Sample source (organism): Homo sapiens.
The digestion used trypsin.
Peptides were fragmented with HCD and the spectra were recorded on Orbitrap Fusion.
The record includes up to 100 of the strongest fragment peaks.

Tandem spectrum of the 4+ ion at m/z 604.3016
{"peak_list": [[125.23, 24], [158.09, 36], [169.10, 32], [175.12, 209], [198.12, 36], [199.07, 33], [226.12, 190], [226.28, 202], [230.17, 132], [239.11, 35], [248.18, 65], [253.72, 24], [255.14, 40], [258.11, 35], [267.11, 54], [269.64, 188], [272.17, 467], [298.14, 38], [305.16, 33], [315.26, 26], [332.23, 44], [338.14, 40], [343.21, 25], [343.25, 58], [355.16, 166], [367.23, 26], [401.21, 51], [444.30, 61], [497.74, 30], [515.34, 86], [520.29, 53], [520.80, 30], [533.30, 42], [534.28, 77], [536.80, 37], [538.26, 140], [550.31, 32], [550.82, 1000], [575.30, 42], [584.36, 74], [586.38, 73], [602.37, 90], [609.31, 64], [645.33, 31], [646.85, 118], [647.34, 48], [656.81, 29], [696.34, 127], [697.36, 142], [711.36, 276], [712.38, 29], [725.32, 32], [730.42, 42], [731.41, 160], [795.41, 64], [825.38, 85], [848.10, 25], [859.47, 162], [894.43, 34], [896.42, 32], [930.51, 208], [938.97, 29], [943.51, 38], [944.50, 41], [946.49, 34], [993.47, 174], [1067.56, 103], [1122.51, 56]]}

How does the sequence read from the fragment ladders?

The precursor sits at m/z 604.3016 with charge 4+, so the neutral mass is 2413.177 Da.

y-ion series, C-terminus onward, starting at 19.018 (water plus a proton):
y1 175.12: +156.10 = R
y2 272.17: +97.05 = P
y3 401.21: +129.04 = E
y5 609.31: +208.10 = a gap (could be A + H, in either order)
y6 696.34: +87.03 = S
y7 825.38: +129.04 = E
y8 896.42: +71.04 = A
y9 993.47: +97.05 = P
y10 1122.51: +129.04 = E
Last y ion to whole peptide (MH+): 1291.67 = an unassigned stretch

Reading from the N-terminal end, the b series starts at a proton (1.007):
b1 343.25: +342.24 = L/I with the terminal +229.16
b2 444.30: +101.05 = T
b3 515.34: +71.04 = A
b4 602.37: +87.03 = S
b5 731.41: +129.04 = E
b6 859.47: +128.06 = Q
b7 930.51: +71.04 = A
b8 1067.56: +137.05 = H

Between the cleavages of b 1067.56 and y 1122.51, by the precursor mass: 225.12 = a gap (could be P + Q, in either order)

Together the steps give [TMT6plex]-LTASEQAH<gap 225.12>EPAES<gap 208.10>EPR, with each open stretch written as its mass. Mass does not tell L from I, so L stands for either.

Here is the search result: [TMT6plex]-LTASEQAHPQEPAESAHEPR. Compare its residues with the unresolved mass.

225.12 = PQ (calculated 225.111)
208.10 = AH (calculated 208.096)
Peptide mass: 2413.183 Da (calculated).

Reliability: 0.99
Peak assignments: {"y1-NH3+": 158.09, "int PA": 169.10, "y1+": 175.12, "int PQ-CO": 198.12, "int PQ": 226.12, "cleaved tag": 230.17, "int HE-CO": 239.11, "y2-NH3+": 255.14, "int EQ": 258.11, "int HE": 267.11, "y4++": 269.64, "y2+": 272.17, "int EPA": 298.14, "y5++": 305.16, "a1+": 315.26, "int AHE": 338.14, "b1+": 343.25, "int PQE": 355.16, "y3+": 401.21, "b2+": 444.30, "b3+": 515.34, "b8++": 534.28, "b4-H2O+": 584.36, "b4+": 602.37, "y5+": 609.31, "y6+": 696.34, "b11++": 711.36, "b5+": 731.41, "b13++": 795.41, "y7+": 825.38, "b6+": 859.47, "b15-H2O++": 894.43, "y8+": 896.42, "b7+": 930.51, "b16++": 938.97, "y9+": 993.47, "b8+": 1067.56, "y10+": 1122.51}